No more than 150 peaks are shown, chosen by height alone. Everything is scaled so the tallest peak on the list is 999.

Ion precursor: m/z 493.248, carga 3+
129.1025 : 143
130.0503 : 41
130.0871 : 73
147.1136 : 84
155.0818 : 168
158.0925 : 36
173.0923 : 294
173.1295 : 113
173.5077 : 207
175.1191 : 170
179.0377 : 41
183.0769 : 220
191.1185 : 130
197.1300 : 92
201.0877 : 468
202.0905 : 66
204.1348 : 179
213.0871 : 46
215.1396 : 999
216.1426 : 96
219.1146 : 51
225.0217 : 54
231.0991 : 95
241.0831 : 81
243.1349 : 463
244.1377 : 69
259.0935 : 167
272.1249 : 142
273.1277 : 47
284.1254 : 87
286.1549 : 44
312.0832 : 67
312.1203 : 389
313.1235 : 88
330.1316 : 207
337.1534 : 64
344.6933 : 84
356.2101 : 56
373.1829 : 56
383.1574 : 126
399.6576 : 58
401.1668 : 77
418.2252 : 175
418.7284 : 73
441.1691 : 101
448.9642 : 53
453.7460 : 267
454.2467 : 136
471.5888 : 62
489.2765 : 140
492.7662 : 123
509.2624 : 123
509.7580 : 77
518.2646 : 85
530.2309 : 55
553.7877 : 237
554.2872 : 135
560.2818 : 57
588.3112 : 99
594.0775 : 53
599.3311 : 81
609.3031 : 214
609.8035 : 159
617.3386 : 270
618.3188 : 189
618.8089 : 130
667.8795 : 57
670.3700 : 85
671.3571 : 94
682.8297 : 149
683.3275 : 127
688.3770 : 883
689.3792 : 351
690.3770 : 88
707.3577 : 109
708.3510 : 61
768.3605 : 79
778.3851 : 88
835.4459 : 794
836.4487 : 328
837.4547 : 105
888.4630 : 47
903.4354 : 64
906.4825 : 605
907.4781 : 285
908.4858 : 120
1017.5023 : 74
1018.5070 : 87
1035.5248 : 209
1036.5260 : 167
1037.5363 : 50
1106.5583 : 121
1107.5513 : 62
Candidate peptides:
* LEEAEAFAQREGK - 0.99
Molecular formula: C63H100N18O23
Calculated mass: 1476.7209 Da
Matched intensity: 79%
Cleavages seen: 11 of 12
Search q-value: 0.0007
Protein: Paramyosin (MEDL_24660, A0A8S3RM96)
Location: 724-736
Organism: Mytilus edulis
Fragment ions: 129.1025 = y1-H2O; 130.0871 = y1-NH3; 147.1136 = y1; 173.0923 = int. EA-CO; 183.0769 = int. EA-H2O; 191.1185 = int. AF-CO; 201.0877 = int. EA; 202.0905 = int. EA iso1; 204.1348 = y2; 215.1396 = a2; 216.1426 = a2 iso1; 219.1146 = int. AF; 231.0991 = int. EE-CO; 241.0831 = int. EE-H2O; 243.1349 = b2; 244.1377 = b2 iso1; 259.0935 = int. EE; 272.1249 = int. AEA; 273.1277 = int. AEA iso1; 312.1203 = int. EEA-H2O; 313.1235 = int. EEA-H2O iso1; 330.1316 = int. EEA; 344.6933 = y6++; 401.1668 = int. EAEA; 418.2252 = y7++; 418.7284 = y7++ iso1; 453.7460 = y8++; 454.2467 = y8++ iso1; 489.2765 = y4; 509.2624 = y9-H2O++; 518.2646 = y9++; 553.7877 = y10++; 554.2872 = y10++ iso1; 599.3311 = y5-H2O; 609.3031 = y11-H2O++; 609.8035 = y11-H2O++ iso1; 617.3386 = y5; 670.3700 = y6-H2O; 671.3571 = y6-NH3; 682.8297 = y12++; 683.3275 = y12++ iso1; 688.3770 = y6; 689.3792 = y6 iso1; 690.3770 = y6 iso2; 835.4459 = y7; 836.4487 = y7 iso1; 837.4547 = y7 iso2; 888.4630 = y8-H2O; 906.4825 = y8; 907.4781 = y8 iso1; 908.4858 = y8 iso2; 1018.5070 = y9-NH3; 1035.5248 = y9; 1036.5260 = y9 iso1; 1037.5363 = y9 iso2; 1106.5583 = y10

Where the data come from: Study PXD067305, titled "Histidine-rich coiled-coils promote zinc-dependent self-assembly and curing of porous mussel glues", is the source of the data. Taxonomy: Mytilus edulis. Proteins were proteolysed with trypsin. Data acquired on Orbitrap Fusion.